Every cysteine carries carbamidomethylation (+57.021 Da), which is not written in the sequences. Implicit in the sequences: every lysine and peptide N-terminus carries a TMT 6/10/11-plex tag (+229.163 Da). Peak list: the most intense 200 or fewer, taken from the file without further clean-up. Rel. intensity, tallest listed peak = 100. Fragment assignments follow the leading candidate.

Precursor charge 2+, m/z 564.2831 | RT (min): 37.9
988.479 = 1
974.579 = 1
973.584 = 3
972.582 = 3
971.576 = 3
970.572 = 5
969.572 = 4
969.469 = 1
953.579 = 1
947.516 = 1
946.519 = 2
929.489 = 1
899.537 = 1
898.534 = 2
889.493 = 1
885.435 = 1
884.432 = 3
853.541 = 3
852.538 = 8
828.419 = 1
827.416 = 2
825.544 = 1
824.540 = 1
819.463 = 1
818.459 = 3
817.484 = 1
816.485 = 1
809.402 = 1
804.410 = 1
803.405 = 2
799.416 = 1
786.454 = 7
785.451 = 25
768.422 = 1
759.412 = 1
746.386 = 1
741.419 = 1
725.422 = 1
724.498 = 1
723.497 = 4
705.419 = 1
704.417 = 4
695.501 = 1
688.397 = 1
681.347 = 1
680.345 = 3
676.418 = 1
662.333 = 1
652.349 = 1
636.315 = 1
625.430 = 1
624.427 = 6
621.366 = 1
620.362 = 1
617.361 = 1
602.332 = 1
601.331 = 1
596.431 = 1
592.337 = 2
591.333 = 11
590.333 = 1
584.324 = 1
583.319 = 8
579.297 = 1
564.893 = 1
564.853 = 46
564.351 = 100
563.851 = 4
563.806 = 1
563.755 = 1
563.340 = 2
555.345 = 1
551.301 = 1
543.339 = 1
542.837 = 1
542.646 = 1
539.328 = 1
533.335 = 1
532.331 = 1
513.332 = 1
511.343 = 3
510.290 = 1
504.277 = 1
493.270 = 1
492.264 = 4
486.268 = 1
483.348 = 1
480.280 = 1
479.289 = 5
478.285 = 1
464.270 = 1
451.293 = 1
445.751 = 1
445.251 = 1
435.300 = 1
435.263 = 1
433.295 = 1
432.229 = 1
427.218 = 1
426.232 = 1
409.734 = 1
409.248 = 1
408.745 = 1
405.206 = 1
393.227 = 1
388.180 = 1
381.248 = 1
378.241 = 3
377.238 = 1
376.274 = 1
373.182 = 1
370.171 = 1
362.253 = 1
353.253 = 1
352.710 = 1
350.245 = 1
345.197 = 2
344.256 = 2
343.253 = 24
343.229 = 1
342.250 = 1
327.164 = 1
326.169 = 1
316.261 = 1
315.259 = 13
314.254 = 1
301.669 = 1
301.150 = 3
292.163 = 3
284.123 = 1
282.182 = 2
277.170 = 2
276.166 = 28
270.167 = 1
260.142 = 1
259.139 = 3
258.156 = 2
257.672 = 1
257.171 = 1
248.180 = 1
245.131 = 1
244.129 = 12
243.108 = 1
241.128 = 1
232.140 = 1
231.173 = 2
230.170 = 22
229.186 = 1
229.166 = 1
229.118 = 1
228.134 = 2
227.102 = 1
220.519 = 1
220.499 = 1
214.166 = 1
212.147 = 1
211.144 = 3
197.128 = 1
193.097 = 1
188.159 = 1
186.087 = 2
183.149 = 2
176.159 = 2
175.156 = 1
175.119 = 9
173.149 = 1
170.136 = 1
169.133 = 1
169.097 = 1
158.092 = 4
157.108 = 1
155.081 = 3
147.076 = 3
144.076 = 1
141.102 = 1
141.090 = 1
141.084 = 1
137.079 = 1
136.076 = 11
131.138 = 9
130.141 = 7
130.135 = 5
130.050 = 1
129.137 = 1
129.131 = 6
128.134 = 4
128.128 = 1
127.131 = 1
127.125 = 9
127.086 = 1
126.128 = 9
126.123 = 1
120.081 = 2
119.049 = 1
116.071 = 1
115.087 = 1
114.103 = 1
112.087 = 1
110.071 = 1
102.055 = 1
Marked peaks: 147.076 y1 +Q, 244.129 y2 +P, 301.150 y3 +G, 345.197 b1 +D, 432.229 b2 +S, 579.297 b3 +F, 680.345 b4 +T, 827.416 b5 +F, 884.432 b6 +G, 227.102 y2-NH3, 284.123 y3-NH3, 662.333 b4-H2O, 809.402 b5-H2O, 551.301 a3, 652.349 a4, 799.416 a5, 120.081 imm F, 230.170 cleaved tag, 126.123 reporter ion, 126.128 reporter ion, 127.125 reporter ion, 127.131 reporter ion, 128.128 reporter ion, 128.134 reporter ion, 129.131 reporter ion, 129.137 reporter ion, 130.135 reporter ion, 130.141 reporter ion, 131.138 reporter ion, 231.173 cleaved tag M+1, 245.131 y2 M+1, 681.347 b4 M+1, 828.419 b5 M+1, 885.435 b6 M+1
Rank 1: DSFTFGPQ
Reliability: moderate

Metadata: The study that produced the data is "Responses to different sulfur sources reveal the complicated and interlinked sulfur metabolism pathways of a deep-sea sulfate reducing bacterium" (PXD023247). Taxonomy: Oceanidesulfovibrio marinus. Experimental condition: run type: fraction series; strain: CS1; material: cells. Enzyme: trypsin. Fragmentation: HCD; instrument: Q Exactive Plus.